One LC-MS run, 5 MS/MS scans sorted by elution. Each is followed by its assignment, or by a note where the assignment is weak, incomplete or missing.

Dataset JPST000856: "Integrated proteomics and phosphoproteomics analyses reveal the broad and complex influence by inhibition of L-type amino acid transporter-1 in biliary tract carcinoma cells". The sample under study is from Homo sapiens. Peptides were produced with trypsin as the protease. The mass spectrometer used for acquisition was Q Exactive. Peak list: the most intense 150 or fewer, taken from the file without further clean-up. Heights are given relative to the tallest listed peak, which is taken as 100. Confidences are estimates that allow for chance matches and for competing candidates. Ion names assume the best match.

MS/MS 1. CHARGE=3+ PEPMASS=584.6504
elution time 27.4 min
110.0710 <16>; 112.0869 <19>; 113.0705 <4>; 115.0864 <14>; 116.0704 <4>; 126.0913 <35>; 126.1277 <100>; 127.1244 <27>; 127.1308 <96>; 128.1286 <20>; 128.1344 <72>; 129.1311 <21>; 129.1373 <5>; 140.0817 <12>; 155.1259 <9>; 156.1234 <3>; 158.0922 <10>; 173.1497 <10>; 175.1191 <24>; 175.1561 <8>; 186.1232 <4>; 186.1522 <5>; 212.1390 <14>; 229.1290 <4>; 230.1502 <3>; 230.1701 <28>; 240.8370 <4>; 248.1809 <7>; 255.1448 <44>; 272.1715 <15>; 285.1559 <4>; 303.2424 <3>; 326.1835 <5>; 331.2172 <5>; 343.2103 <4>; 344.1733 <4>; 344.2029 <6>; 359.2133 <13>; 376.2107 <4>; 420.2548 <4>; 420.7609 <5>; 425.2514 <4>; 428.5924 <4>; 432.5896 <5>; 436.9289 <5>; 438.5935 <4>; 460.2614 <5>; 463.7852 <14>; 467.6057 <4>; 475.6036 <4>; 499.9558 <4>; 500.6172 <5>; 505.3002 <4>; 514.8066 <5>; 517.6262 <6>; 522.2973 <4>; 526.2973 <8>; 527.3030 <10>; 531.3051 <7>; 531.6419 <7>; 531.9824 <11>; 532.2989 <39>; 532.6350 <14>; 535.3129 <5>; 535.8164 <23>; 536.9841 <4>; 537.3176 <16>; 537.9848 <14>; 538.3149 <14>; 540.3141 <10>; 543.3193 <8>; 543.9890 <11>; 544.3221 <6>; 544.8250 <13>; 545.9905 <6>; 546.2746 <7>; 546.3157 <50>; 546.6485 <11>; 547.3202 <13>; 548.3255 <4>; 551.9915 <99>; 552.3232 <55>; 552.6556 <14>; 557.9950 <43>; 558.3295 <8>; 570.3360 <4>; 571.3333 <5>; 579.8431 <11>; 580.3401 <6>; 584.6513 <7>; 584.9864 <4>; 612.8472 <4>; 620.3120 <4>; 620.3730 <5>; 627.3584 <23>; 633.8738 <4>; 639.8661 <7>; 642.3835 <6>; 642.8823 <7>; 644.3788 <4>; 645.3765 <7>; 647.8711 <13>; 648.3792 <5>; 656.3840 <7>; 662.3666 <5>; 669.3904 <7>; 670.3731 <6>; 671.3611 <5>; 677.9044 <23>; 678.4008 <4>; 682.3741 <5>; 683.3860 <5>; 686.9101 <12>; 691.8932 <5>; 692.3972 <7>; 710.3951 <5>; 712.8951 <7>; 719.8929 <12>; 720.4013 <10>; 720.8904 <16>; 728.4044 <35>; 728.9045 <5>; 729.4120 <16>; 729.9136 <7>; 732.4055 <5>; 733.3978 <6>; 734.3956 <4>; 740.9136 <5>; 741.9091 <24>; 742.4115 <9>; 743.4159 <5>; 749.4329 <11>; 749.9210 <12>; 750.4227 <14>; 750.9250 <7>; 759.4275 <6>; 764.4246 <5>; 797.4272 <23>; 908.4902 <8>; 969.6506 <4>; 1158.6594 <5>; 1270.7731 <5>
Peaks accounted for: none made
First choice: unidentified
Precursor neutral mass: 1750.929 Da

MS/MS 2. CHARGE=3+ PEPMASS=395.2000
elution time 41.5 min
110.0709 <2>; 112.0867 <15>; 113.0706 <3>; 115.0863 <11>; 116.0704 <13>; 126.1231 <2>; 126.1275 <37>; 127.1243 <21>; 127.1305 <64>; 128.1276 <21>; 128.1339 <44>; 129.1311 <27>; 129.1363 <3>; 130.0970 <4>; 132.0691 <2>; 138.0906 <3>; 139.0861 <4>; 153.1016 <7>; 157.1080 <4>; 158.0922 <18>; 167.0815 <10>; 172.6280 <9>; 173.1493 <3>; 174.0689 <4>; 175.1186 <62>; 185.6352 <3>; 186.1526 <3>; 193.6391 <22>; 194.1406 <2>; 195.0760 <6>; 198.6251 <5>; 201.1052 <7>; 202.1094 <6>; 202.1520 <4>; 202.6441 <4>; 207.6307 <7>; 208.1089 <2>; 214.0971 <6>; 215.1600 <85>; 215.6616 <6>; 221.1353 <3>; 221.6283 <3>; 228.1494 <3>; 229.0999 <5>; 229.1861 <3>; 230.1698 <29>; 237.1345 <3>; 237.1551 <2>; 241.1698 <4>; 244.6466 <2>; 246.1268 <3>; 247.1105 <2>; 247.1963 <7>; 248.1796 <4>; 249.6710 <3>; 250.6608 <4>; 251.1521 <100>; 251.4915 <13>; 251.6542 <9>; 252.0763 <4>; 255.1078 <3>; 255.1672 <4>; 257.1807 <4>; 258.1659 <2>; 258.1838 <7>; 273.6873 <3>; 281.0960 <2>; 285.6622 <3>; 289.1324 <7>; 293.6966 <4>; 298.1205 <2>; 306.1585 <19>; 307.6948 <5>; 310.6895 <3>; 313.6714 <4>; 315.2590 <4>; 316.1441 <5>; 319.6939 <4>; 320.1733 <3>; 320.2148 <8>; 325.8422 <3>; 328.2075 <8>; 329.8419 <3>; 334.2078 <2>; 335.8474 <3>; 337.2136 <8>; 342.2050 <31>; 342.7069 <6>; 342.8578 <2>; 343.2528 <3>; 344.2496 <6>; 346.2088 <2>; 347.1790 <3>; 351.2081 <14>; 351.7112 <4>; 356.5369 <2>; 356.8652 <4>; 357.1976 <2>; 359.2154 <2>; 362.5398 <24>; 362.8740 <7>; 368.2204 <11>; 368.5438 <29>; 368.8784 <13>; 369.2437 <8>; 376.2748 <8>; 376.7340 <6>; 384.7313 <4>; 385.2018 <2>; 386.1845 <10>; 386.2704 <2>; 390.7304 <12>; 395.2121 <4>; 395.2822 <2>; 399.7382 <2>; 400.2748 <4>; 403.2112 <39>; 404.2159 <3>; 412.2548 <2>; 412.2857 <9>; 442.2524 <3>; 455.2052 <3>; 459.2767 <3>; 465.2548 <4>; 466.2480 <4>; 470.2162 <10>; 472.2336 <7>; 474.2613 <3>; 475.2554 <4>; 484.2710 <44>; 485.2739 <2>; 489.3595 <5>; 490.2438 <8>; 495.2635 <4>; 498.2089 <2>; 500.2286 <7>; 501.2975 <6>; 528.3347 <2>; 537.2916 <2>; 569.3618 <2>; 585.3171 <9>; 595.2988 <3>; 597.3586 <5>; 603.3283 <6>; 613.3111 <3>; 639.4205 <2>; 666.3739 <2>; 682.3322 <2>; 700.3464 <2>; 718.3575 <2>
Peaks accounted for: 251.1521 b2++, 127.1305 reporter ion, 175.1186 y1, 128.1339 reporter ion, 484.2710 b2-NH3, 403.2112 y3, 126.1275 reporter ion, 342.2050 b4-H3PO4++, 230.1698 tag ion, 129.1311 reporter ion, 362.5398 precursor-H3PO4+++, 193.6391 b1++, 127.1243 reporter ion, 128.1276 reporter ion, 306.1585 y2, 158.0922 y1-NH3, 112.0867 Imm-R-NH3, 390.7304 b5-H3PO4++, 386.1845 y3-NH3, 251.6542 b2++ 13C, 585.3171 y5-H3PO4, 289.1324 y2-NH3, 472.2336 y4-H3PO4, 362.8740 precursor-H3PO4+++ 13C, 201.1052 int PM-CO, 501.2975 b2, 342.7069 b4-H3PO4++ 13C, 307.6948 b3++, 229.0999 int PM, 597.3586 b3-NH3, 157.1080 y1-H2O, 404.2159 y3 13C, 129.1363 reporter ion, 485.2739 b2-NH3 13C, 385.2018 y3-H2O, 700.3464 y6-H3PO4, 126.1231 reporter ion, 386.2704 b1, 194.1406 b1++ 13C
First choice: (+229.16)-RDLS(+79.97)PMR
Match confidence: leaning, 80%
Lower-ranked matches: something unlisted, doubtful, 20%
Precursor neutral mass: 1182.578 Da

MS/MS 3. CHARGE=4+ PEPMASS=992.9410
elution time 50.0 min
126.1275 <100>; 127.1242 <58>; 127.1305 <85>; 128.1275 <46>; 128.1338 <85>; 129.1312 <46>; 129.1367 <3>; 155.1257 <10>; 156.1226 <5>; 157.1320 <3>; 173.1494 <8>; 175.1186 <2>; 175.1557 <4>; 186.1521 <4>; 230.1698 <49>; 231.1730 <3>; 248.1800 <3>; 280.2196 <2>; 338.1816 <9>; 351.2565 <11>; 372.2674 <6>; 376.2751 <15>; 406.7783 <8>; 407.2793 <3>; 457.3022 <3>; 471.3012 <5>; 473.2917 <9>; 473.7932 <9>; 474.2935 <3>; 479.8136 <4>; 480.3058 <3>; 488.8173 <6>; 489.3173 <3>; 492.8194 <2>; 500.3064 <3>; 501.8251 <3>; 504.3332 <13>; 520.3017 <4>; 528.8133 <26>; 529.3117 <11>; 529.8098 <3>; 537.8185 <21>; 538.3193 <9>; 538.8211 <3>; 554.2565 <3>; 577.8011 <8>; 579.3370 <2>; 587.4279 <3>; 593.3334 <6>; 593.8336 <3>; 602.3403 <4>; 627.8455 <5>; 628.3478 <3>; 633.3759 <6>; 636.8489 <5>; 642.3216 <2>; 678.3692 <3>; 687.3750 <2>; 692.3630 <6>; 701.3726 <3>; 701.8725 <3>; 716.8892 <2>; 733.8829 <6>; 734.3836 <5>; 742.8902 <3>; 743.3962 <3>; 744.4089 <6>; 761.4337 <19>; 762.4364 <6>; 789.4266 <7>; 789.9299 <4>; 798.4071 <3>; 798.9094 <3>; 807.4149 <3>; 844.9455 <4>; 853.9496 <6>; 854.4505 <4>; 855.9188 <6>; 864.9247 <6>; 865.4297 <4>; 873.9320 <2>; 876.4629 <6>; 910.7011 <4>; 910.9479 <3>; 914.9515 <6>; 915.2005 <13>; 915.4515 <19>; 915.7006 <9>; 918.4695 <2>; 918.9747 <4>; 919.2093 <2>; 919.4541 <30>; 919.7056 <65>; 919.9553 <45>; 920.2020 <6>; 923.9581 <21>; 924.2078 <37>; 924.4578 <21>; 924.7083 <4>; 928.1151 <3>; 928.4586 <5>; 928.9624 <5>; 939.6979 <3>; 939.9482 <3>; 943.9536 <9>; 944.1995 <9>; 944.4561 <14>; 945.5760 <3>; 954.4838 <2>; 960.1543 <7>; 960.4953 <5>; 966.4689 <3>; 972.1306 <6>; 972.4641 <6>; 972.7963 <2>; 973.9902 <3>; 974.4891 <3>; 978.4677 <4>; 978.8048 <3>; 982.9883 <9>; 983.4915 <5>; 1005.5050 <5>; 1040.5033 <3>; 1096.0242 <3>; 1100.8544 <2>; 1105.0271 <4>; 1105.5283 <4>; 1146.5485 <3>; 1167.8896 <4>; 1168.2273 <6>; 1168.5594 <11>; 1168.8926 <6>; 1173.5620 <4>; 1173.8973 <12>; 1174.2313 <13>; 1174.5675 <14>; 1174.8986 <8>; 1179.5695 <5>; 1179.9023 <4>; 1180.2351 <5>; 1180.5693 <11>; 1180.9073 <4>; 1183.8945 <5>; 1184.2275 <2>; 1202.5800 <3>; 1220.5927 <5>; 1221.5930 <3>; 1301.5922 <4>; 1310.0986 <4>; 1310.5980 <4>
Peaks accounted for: none made
First choice: not identified
Precursor neutral mass: 3967.735 Da

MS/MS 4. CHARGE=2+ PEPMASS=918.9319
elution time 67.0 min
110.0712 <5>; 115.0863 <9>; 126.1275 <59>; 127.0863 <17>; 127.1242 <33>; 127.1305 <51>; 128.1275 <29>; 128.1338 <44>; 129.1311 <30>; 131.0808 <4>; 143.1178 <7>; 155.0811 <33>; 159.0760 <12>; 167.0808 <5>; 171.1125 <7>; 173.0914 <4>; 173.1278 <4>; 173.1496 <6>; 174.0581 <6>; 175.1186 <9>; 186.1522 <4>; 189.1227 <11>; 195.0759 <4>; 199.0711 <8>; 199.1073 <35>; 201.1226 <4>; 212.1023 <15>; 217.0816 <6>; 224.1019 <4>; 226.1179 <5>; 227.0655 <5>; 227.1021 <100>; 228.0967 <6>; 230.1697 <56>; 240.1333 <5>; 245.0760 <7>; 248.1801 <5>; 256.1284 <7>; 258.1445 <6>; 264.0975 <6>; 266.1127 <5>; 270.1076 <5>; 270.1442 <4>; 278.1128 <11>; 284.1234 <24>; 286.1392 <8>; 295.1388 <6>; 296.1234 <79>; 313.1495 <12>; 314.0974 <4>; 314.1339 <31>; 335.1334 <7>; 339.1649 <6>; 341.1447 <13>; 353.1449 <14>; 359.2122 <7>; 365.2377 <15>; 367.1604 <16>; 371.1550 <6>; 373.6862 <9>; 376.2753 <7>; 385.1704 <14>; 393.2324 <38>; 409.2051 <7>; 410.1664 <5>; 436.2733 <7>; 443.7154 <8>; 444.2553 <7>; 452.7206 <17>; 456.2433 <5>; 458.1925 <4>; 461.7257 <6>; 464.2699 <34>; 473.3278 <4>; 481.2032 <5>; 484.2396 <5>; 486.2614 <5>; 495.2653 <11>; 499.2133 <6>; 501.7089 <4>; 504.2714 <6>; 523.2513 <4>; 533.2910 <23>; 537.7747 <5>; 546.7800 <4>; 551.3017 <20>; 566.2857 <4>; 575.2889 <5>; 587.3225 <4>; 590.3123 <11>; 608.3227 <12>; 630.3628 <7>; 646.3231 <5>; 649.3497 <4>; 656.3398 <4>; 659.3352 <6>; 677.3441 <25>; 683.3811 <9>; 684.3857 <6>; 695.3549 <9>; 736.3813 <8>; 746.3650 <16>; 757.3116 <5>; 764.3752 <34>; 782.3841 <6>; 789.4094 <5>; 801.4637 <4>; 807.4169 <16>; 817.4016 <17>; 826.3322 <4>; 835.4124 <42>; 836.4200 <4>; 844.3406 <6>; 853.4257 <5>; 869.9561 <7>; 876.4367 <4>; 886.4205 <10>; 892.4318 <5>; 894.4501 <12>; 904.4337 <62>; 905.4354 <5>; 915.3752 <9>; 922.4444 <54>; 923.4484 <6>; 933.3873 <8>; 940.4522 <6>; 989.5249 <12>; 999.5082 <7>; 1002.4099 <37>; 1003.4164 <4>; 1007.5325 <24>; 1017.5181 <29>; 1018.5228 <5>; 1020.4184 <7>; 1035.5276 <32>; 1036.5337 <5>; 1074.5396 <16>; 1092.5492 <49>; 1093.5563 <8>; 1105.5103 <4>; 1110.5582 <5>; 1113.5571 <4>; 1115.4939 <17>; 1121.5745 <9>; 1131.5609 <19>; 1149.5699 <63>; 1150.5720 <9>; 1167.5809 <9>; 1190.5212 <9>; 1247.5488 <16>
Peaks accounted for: none made
First choice: no peptide assigned
Precursor neutral mass: 1835.849 Da

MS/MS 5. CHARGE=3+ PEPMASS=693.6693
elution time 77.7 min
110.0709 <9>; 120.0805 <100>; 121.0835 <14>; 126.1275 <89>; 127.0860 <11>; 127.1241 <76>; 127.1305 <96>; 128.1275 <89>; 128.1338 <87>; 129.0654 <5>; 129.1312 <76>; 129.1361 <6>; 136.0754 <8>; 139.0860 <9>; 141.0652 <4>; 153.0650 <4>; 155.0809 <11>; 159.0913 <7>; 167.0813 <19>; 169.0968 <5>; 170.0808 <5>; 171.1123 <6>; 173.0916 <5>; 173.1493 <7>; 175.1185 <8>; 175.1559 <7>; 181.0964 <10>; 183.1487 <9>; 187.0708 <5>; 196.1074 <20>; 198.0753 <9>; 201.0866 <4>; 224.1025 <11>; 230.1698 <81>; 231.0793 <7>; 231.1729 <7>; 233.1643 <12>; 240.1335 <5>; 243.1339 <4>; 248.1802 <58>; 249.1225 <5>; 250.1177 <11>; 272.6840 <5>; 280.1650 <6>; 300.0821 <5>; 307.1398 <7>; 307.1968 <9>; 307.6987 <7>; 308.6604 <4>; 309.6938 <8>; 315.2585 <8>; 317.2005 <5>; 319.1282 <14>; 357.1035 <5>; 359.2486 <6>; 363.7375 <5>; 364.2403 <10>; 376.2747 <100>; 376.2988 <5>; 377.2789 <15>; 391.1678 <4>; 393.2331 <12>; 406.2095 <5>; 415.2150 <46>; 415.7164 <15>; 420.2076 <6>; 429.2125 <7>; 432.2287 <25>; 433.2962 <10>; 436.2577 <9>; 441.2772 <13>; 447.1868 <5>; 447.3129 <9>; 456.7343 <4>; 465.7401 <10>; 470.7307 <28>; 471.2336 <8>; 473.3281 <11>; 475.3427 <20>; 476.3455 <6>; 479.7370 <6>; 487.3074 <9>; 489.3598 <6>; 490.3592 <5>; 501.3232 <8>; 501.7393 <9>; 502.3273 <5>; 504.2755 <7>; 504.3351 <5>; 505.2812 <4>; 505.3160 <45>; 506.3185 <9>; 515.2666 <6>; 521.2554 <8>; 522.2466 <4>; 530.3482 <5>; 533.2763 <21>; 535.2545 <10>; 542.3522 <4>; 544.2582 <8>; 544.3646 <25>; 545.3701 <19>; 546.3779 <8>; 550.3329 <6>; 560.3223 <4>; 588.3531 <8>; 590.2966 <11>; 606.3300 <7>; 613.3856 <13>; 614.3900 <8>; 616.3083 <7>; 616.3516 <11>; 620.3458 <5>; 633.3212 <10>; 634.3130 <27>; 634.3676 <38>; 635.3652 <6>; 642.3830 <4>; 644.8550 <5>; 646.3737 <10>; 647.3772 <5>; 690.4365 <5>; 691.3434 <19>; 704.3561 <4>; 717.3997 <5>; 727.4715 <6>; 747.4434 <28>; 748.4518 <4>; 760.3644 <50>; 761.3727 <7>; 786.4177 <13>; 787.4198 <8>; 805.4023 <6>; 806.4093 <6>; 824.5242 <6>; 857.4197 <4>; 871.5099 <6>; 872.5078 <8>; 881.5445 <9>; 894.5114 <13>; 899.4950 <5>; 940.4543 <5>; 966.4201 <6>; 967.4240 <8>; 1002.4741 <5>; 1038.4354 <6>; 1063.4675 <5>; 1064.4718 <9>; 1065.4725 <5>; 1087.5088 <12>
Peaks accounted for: none made
First choice: no confident match
Precursor neutral mass: 2077.986 Da